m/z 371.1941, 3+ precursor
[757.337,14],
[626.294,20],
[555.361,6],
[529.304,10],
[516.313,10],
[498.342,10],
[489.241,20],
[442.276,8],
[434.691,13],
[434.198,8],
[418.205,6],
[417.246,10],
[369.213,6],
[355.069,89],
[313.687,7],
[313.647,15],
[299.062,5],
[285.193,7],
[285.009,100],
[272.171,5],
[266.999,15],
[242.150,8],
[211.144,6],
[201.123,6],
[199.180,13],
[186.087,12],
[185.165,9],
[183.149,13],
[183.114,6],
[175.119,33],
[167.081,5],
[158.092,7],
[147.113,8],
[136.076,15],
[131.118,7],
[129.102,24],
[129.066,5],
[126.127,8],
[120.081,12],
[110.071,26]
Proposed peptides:
  LLQMHANER [0.99]
Modified residues: none
Calculated monoisotopic mass: 1110.5604 Da
Precursor error: +0.1 ppm
Cleavages seen: 5 of 8
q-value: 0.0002
Stretches of unproven order: L1-Q3, N7-E8
Fragment matches:
- y1, 175.119
- y3, 418.205
- y4, 489.241
- y5, 626.294
- y6, 757.337
- y1-NH3, 158.092
- y7-H2O²⁺, 434.198
- y7-NH3²⁺, 434.691
- a2, 199.180
- Imm-H, 110.071

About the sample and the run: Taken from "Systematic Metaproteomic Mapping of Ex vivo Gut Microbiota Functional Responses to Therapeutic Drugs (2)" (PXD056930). Sample details: organism: human gut metagenome; material: feces (ex vivo cultured gut microbiota). Digested with trypsin. Tandem mass spectra were obtained on Orbitrap Exploris 480 by means of HCD fragmentation.